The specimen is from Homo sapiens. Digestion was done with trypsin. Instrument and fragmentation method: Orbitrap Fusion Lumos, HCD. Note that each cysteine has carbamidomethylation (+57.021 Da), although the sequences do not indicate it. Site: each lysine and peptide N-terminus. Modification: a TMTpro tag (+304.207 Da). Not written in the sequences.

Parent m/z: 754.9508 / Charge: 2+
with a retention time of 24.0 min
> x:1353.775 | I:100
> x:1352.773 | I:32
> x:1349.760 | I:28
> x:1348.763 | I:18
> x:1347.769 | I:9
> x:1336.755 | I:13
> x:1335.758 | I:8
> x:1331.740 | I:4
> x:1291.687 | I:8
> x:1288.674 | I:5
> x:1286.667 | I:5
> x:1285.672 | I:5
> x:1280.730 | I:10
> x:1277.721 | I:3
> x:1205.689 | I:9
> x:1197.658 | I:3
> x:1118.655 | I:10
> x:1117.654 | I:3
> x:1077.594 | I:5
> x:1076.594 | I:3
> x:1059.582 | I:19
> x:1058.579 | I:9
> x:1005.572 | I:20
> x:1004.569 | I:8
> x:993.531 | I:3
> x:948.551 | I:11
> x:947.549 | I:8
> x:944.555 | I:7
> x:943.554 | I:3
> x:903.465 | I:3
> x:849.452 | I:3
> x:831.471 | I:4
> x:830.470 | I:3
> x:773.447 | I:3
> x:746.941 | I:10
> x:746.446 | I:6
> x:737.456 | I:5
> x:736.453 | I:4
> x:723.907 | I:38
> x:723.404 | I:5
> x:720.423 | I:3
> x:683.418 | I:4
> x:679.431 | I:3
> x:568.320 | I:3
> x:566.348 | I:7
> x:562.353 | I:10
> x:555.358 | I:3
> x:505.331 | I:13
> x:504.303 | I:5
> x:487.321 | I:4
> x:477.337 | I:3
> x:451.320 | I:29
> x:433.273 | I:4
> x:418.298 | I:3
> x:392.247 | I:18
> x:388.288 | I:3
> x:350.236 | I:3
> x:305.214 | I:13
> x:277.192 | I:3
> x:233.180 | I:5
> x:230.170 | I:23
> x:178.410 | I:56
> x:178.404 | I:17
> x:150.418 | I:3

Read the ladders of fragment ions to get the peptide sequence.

Precursor at m/z 754.9508 and 2+, hence neutral mass 1507.887 Da.

Starting from water plus a proton (19.018), the y series reads from the C-terminus:
y1 451.320: +432.302 = K(+304.21)
y2 566.348: +115.028 = D
y3 679.431: +113.083 = L/I
y4 736.453: +57.022 = G
y6 947.549: +211.096 = a gap, perhaps N + P
y7 1004.569: +57.020 = G
y8 1117.654: +113.085 = L/I
Last y -> MH+ (whole peptide): 391.24 = S with the terminal +304.21

b series, N-terminal residue first, counted from a proton (1.007):
b1 392.247: +391.240 = S with the terminal +304.21
b2 505.331: +113.084 = L/I
b3 562.353: +57.022 = G
b5 773.447: +211.094 = a gap, perhaps N + P
b6 830.470: +57.023 = G
b7 943.554: +113.084 = L/I
b8 1058.579: +115.025 = D
End of the b ladder to MH+ - H2O: 432.30 = K(+304.21)

Together the steps give SLG<211.094>GLDK, with each open stretch written as its mass. Any L could be I.

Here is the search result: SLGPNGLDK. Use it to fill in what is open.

211.094 = PN (calculated 211.096)
Peptide mass: 1507.886 Da (calculated).

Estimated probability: 99%
Fragment annotation:
* 451.320 = y1+
* 566.348 = y2+
* 679.431 = y3+
* 736.453 = y4+
* 947.549 = y6+
* 1004.569 = y7+
* 1117.654 = y8+
* 392.247 = b1+
* 505.331 = b2+
* 562.353 = b3+
* 773.447 = b5+
* 830.470 = b6+
* 943.554 = b7+
* 1058.579 = b8+
* 487.321 = b2-H2O+
* 477.337 = a2+
* 305.214 = tag ion